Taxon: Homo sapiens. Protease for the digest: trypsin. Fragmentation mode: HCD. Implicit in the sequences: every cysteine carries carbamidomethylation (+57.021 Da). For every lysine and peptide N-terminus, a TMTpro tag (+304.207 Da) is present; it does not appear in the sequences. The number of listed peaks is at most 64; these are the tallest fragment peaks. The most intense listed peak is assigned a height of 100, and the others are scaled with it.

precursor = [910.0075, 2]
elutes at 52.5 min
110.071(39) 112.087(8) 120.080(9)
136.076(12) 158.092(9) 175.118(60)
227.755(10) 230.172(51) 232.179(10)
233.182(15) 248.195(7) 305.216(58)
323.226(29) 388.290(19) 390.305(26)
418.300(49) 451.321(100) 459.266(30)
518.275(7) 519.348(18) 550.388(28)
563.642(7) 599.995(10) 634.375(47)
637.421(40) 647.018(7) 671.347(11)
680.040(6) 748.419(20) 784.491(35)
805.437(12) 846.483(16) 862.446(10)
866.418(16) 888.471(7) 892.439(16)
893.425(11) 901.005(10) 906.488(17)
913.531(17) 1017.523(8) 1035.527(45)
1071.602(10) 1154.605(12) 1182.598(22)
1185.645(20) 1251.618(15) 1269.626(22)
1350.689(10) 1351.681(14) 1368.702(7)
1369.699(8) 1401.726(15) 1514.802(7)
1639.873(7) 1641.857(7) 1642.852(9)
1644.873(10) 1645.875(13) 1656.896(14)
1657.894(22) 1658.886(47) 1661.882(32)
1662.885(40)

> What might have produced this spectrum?
* LTDNGTEFSVK | 99%

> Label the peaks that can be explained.
- 120.080: imm F
- 305.216: cleaved tag
- 390.305: a1
- 418.300: b1
- 451.321: y1
- 519.348: b2
- 550.388: y2
- 634.375: b3
- 637.421: y3
- 748.419: b4
- 784.491: y4
- 805.437: b5
- 888.471: b6-H2O
- 901.005: prec-H2O++
- 906.488: b6
- 913.531: y5
- 1017.523: b7-H2O
- 1035.527: b7
- 1071.602: y7
- 1154.605: a8
- 1182.598: b8
- 1185.645: y8
- 1251.618: b9-H2O
- 1269.626: b9
- 1350.689: b10-H2O
- 1351.681: b10-NH3
- 1368.702: b10
- 1369.699: b10 M+1
- 1401.726: y10

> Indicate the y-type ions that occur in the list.
y1, y2, y3, y4, y5, y7, y8 and y10.

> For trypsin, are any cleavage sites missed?
None present.